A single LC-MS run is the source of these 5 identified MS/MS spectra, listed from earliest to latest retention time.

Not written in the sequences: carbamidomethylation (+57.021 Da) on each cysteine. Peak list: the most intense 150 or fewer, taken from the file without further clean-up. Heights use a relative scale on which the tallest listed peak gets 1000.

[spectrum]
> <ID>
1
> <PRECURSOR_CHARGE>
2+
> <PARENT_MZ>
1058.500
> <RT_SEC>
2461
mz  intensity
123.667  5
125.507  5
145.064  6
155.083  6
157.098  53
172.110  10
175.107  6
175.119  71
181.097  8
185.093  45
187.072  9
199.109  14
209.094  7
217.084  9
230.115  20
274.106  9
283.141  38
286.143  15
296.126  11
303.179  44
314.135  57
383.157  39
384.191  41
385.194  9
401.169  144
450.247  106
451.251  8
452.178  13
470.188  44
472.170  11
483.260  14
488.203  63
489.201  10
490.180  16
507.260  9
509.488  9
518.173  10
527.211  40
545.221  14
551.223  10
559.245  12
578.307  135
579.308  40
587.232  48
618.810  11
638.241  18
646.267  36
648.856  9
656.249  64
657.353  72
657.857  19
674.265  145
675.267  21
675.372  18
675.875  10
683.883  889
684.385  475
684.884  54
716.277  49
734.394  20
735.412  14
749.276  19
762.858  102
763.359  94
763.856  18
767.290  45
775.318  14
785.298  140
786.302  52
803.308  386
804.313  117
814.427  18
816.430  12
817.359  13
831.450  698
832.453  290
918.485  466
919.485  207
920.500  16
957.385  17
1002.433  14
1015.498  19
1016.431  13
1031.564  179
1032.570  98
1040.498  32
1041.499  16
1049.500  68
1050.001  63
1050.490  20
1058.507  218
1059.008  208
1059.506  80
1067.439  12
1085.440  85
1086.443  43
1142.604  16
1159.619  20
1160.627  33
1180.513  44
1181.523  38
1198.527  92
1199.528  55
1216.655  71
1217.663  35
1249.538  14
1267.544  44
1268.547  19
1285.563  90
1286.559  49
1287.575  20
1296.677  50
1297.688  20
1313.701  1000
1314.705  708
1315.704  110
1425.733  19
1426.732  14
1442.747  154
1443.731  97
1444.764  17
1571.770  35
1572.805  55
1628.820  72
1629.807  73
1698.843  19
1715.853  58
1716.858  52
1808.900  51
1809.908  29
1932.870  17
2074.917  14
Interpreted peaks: [(175.119, "y1+"), (303.179, "y2+"), (450.247, "y3+"), (578.307, "y4+"), (734.394, "y6+"), (831.450, "y7+"), (918.485, "y8+"), (1031.564, "y9+"), (1159.619, "y10+"), (1216.655, "y11+"), (1313.701, "y12+"), (657.353, "y12++"), (1442.747, "y13+"), (1571.770, "y14+"), (1628.820, "y15+"), (1715.853, "y16+"), (185.093, "b2+"), (286.143, "b3+"), (401.169, "b4+"), (488.203, "b5+"), (545.221, "b6+"), (674.265, "b7+"), (803.308, "b8+"), (957.385, "b10+"), (1085.440, "b11+"), (1198.527, "b12+"), (1285.563, "b13+"), (814.427, "y7-NH3+"), (1142.604, "y10-NH3+"), (1296.677, "y12-NH3+"), (1425.733, "y13-NH3+"), (383.157, "b4-H2O+"), (470.188, "b5-H2O+"), (527.211, "b6-H2O+"), (656.249, "b7-H2O+"), (785.298, "b8-H2O+"), (1067.439, "b11-H2O+"), (1180.513, "b12-H2O+"), (1267.544, "b13-H2O+"), (157.098, "a2+"), (646.267, "a7+"), (775.318, "a8+"), (1049.500, "parent-H2O++"), (1058.507, "parent++"), (155.083, "internal PG"), (181.097, "internal PT-H2O"), (187.072, "internal GE"), (199.109, "internal PT"), (217.084, "internal TD"), (274.106, "internal SGE"), (283.141, "internal PGQ"), (296.126, "internal PTD-H2O"), (314.135, "internal PTD"), (483.260, "internal PGQLS"), (587.232, "internal PTDSGE"), (451.251, "y3+ M+1"), (579.308, "y4+ M+1"), (657.857, "y12++ M+1"), (675.267, "b7+ M+1"), (786.302, "b8-H2O+ M+1"), (804.313, "b8+ M+1"), (832.453, "y7+ M+1"), (919.485, "y8+ M+1"), (1032.570, "y9+ M+1"), (1050.001, "parent-H2O++ M+1"), (1059.008, "parent++ M+1"), (1059.506, "parent++ M+2"), (1086.443, "b11+ M+1"), (1181.523, "b12-H2O+ M+1"), (1199.528, "b12+ M+1"), (1217.663, "y11+ M+1"), (1268.547, "b13-H2O+ M+1"), (1286.559, "b13+ M+1"), (1297.688, "y12-NH3+ M+1"), (1314.705, "y12+ M+1"), (1315.704, "y12+ M+2"), (1426.732, "y13-NH3+ M+1"), (1716.858, "y16+ M+1")]
Shortlist:
* SPTDSGEEPGQLSPGVQFQR: 0.99
Modifications: none
Molecular formula: C89H138N26O34

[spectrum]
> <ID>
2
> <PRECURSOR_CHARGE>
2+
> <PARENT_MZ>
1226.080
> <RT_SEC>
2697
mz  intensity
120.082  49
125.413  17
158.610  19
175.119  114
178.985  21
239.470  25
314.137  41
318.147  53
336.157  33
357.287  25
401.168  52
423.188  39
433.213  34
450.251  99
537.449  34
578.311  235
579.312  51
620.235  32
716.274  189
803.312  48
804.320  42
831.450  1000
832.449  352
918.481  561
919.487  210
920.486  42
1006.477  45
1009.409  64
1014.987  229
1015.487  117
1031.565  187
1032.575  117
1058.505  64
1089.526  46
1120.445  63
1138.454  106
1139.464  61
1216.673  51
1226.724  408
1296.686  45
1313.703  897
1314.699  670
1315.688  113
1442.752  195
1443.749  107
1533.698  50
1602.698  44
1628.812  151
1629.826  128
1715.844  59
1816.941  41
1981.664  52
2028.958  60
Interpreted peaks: [(175.119, "y1+"), (450.251, "y3+"), (578.311, "y4+"), (831.450, "y7+"), (918.481, "y8+"), (1031.565, "y9+"), (1313.703, "y12+"), (1442.752, "y13+"), (1628.812, "y15+"), (1715.844, "y16+"), (2028.958, "y19+"), (1014.987, "y19++"), (1058.505, "y20++"), (336.157, "b3+"), (423.188, "b4+"), (1009.409, "b10+"), (1138.454, "b11+"), (1296.686, "y12-NH3+"), (1006.477, "y19-NH3++"), (318.147, "b3-H2O+"), (1120.445, "b11-H2O+"), (1602.698, "b16-H2O+"), (314.137, "internal PTD"), (401.168, "internal SPTD"), (433.213, "internal TFSP"), (120.082, "imm(F)"), (579.312, "y4+ M+1"), (832.449, "y7+ M+1"), (919.487, "y8+ M+1"), (920.486, "y8+ M+2"), (1015.487, "y19++ M+1"), (1032.575, "y9+ M+1"), (1139.464, "b11+ M+1"), (1314.699, "y12+ M+1"), (1443.749, "y13+ M+1"), (1629.826, "y15+ M+1")]
Shortlist:
* STFSPTDSGEEPGQLSPGVQFQR: 0.99
Modifications: none
Molecular formula: C105H159N29O39

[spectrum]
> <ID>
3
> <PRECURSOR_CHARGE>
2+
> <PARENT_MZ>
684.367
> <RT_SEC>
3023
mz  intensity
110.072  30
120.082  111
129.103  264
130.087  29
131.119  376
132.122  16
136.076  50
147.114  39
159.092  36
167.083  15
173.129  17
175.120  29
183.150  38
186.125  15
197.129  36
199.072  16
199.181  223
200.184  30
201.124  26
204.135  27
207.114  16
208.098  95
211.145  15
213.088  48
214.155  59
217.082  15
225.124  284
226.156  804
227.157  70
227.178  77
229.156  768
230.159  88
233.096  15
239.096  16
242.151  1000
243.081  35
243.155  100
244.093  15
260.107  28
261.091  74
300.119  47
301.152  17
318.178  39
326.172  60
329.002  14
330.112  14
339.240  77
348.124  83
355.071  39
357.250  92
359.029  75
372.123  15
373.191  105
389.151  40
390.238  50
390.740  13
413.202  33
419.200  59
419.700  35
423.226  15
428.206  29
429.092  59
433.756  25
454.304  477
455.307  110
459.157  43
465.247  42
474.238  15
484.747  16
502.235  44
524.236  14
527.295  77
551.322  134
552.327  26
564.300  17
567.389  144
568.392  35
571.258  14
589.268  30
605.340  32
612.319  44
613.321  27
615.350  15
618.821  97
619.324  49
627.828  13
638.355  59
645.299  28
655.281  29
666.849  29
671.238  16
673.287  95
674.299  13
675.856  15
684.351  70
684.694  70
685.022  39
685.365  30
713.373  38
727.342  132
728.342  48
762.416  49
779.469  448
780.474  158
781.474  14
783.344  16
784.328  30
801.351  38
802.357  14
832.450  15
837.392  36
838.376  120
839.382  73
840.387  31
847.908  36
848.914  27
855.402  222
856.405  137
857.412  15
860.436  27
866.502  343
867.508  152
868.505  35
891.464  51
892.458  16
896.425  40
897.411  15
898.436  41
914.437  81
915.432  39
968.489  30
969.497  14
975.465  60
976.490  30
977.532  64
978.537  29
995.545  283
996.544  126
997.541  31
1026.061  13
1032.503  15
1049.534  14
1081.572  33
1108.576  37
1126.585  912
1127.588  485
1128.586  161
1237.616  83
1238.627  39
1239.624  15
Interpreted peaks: [(229.156, "y2+"), (357.250, "y3+"), (454.304, "y4+"), (567.389, "y5+"), (779.469, "y7+"), (390.238, "y7++"), (866.502, "y8+"), (433.756, "y8++"), (995.545, "y9+"), (1126.585, "y10+"), (627.828, "y11++"), (242.151, "b2+"), (373.191, "b3+"), (502.235, "b4+"), (589.268, "b5+"), (801.351, "b7+"), (914.437, "b8+"), (618.821, "b11++"), (211.145, "y2-H2O+"), (339.240, "y3-H2O+"), (977.532, "y9-H2O+"), (1108.576, "y10-H2O+"), (1237.616, "y11-NH3+"), (225.124, "b2-NH3+"), (571.258, "b5-H2O+"), (783.344, "b7-H2O+"), (784.328, "b7-NH3+"), (896.425, "b8-H2O+"), (897.411, "b8-NH3+"), (214.155, "a2+"), (474.238, "a4+"), (675.856, "parent-NH3++"), (199.072, "internal ES-H2O"), (213.088, "internal PD"), (217.082, "internal ES"), (226.156, "internal PK"), (233.096, "internal ME-CO"), (243.081, "internal ME-H2O"), (260.107, "internal QM"), (261.091, "internal ME"), (300.119, "internal SPD"), (326.172, "internal PDL"), (330.112, "internal MES-H2O"), (348.124, "internal MES"), (389.151, "internal QME"), (413.202, "internal SPDL"), (423.226, "internal PDLP"), (551.322, "internal PDLPK"), (227.157, "internal PK M+1"), (230.159, "y2+ M+1"), (243.155, "b2+ M+1"), (390.740, "y7++ M+1"), (455.307, "y4+ M+1"), (552.327, "internal PDLPK M+1"), (568.392, "y5+ M+1"), (619.324, "b11++ M+1"), (780.474, "y7+ M+1"), (781.474, "y7+ M+2"), (802.357, "b7+ M+1"), (867.508, "y8+ M+1"), (868.505, "y8+ M+2"), (915.432, "b8+ M+1"), (978.537, "y9-H2O+ M+1"), (996.544, "y9+ M+1"), (997.541, "y9+ M+2"), (1127.588, "y10+ M+1"), (1128.586, "y10+ M+2"), (1238.627, "y11-NH3+ M+1"), (1239.624, "y11-NH3+ M+2")]
Shortlist:
* LQMESPDLPKPL: 0.99
Modifications: none
Molecular formula: C61H102N14O19S

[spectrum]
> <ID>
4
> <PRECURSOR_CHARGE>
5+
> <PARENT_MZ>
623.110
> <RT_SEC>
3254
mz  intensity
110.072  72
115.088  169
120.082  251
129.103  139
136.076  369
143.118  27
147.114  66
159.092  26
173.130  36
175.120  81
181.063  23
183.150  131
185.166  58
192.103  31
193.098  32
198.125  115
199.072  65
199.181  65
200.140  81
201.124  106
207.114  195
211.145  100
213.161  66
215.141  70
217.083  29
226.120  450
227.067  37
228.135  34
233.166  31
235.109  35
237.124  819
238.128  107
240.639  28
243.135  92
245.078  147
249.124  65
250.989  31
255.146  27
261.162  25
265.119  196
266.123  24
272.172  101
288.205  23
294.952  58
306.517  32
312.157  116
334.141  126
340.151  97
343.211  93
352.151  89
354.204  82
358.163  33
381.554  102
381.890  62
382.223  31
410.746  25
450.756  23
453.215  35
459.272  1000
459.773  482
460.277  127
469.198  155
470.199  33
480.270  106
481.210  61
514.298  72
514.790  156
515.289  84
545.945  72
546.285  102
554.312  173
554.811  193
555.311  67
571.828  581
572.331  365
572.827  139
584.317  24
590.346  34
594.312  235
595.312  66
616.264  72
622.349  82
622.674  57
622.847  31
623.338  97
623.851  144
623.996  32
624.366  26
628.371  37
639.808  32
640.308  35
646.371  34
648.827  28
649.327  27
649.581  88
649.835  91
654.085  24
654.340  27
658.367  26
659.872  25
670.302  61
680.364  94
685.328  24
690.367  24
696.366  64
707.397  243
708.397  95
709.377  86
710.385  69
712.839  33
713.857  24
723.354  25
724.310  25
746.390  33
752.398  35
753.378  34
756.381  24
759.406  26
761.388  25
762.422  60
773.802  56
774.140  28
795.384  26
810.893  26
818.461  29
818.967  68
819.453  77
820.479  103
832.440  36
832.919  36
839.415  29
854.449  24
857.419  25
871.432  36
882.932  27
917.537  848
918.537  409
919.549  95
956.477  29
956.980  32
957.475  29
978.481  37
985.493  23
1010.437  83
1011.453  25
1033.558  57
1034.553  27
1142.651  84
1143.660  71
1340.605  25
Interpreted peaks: [(175.120, "y1+"), (272.172, "y2+"), (343.211, "y3+"), (480.270, "y4+"), (240.639, "y4++"), (594.312, "y5+"), (707.397, "y6+"), (354.204, "y6++"), (820.479, "y7+"), (410.746, "y7++"), (917.537, "y8+"), (459.272, "y8++"), (306.517, "y8+++"), (1142.651, "y10+"), (571.828, "y10++"), (381.554, "y10+++"), (628.371, "y11++"), (201.124, "b2+"), (255.146, "y2-NH3+"), (690.367, "y6-NH3+"), (450.756, "y8-NH3++"), (514.790, "y9-NH3++"), (173.130, "a2+"), (183.150, "internal LP-CO"), (198.125, "internal PQ-CO"), (199.072, "internal SE-H2O"), (200.140, "internal IN-CO"), (207.114, "internal FS-CO"), (211.145, "internal LP"), (217.083, "internal SE"), (226.120, "internal PQ"), (228.135, "internal IN"), (235.109, "internal FS"), (237.124, "internal TY-CO"), (265.119, "internal TY"), (334.141, "internal TYS-H2O"), (352.151, "internal TYS"), (646.371, "internal PLINHA"), (110.072, "imm(H)"), (120.082, "imm(F)"), (136.076, "imm(Y)"), (238.128, "internal TY-CO M+1"), (266.123, "internal TY M+1"), (381.890, "y10+++ M+1"), (382.223, "y10+++ M+2"), (459.773, "y8++ M+1"), (460.277, "y8++ M+2"), (515.289, "y9-NH3++ M+1"), (572.331, "y10++ M+1"), (572.827, "y10++ M+2"), (595.312, "y5+ M+1"), (708.397, "y6+ M+1"), (918.537, "y8+ M+1"), (919.549, "y8+ M+2"), (1143.660, "y10+ M+1")]
Shortlist:
* VTAFSEFRTYSFPCYLPQPLINHAPR: 0.90
Modifications: only the fixed ones
Molecular formula: C145H211N37O38S

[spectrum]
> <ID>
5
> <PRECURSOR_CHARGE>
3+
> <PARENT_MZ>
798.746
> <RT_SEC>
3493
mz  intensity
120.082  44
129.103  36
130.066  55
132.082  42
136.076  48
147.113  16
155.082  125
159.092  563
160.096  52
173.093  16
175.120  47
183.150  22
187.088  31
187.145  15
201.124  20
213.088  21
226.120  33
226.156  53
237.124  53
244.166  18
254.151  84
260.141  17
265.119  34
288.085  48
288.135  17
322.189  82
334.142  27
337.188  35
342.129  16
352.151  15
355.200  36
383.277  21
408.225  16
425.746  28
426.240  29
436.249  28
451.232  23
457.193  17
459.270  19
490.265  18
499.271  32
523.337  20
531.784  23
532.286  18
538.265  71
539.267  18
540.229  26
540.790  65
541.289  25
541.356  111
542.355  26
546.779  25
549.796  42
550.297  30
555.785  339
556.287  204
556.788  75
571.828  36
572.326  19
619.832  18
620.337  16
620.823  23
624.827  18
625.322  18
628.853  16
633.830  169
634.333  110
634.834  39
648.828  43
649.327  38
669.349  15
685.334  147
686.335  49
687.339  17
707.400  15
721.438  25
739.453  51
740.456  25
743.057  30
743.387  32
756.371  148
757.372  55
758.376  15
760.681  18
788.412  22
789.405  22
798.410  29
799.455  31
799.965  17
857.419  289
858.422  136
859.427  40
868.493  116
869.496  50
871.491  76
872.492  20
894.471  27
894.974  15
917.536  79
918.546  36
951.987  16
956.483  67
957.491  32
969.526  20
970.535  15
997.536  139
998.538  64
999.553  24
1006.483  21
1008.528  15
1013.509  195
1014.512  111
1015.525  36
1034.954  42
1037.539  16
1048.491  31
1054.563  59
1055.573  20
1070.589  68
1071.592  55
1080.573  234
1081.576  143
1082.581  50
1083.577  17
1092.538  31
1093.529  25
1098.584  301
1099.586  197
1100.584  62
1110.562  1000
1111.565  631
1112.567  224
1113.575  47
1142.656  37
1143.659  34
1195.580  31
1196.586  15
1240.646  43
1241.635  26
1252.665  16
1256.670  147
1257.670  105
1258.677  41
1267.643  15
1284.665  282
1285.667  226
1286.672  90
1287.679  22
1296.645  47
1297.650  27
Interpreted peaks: [(175.120, "y1+"), (322.189, "y2+"), (451.232, "y3+"), (226.120, "y3++"), (538.265, "y4+"), (685.334, "y5+"), (756.371, "y6+"), (857.419, "y7+"), (956.483, "y8+"), (1013.509, "y9+"), (1110.562, "y10+"), (555.785, "y10++"), (1296.645, "y11+"), (648.828, "y11++"), (1006.483, "y18++"), (383.277, "b3+"), (739.453, "b7+"), (868.493, "b8+"), (997.536, "b9+"), (499.271, "b9++"), (1098.584, "b10+"), (549.796, "b10++"), (1284.665, "b11+"), (546.779, "y10-H2O++"), (523.337, "b5-H2O+"), (721.438, "b7-H2O+"), (425.746, "b8-H2O++"), (426.240, "b8-NH3++"), (490.265, "b9-H2O++"), (1080.573, "b10-H2O+"), (540.790, "b10-H2O++"), (1267.643, "b11-NH3+"), (633.830, "b11-H2O++"), (1070.589, "a10+"), (1256.670, "a11+"), (155.082, "internal PG"), (173.093, "internal TA"), (201.124, "internal VT"), (254.151, "internal PGV"), (260.141, "internal TW-CO"), (288.135, "internal TW"), (355.200, "internal PGVT"), (457.193, "internal PTEE"), (120.082, "imm(F)"), (159.092, "imm(W)"), (160.096, "imm(W) M+1"), (539.267, "y4+ M+1"), (541.289, "b10-H2O++ M+1"), (550.297, "b10++ M+1"), (556.287, "y10++ M+1"), (556.788, "y10++ M+2"), (634.333, "b11-H2O++ M+1"), (634.834, "b11-H2O++ M+2"), (649.327, "y11++ M+1"), (686.335, "y5+ M+1"), (687.339, "y5+ M+2"), (740.456, "b7+ M+1"), (757.372, "y6+ M+1"), (758.376, "y6+ M+2"), (858.422, "y7+ M+1"), (859.427, "y7+ M+2"), (869.496, "b8+ M+1"), (957.491, "y8+ M+1"), (998.538, "b9+ M+1"), (1014.512, "y9+ M+1"), (1015.525, "y9+ M+2"), (1071.592, "a10+ M+1"), (1081.576, "b10-H2O+ M+1"), (1082.581, "b10-H2O+ M+2"), (1083.577, "b10-H2O+ M+3"), (1099.586, "b10+ M+1"), (1100.584, "b10+ M+2"), (1111.565, "y10+ M+1"), (1112.567, "y10+ M+2"), (1113.575, "y10+ M+3"), (1257.670, "a11+ M+1"), (1258.677, "a11+ M+2"), (1285.667, "b11+ M+1"), (1286.672, "b11+ M+2"), (1287.679, "b11+ M+3"), (1297.650, "y11+ M+1")]
Shortlist:
* RLLGTPTEETWPGVTAFSEFR: 0.99
Modifications: none
Molecular formula: C109H164N28O33

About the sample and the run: The material is from Homo sapiens. MS/MS fragmentation: HCD.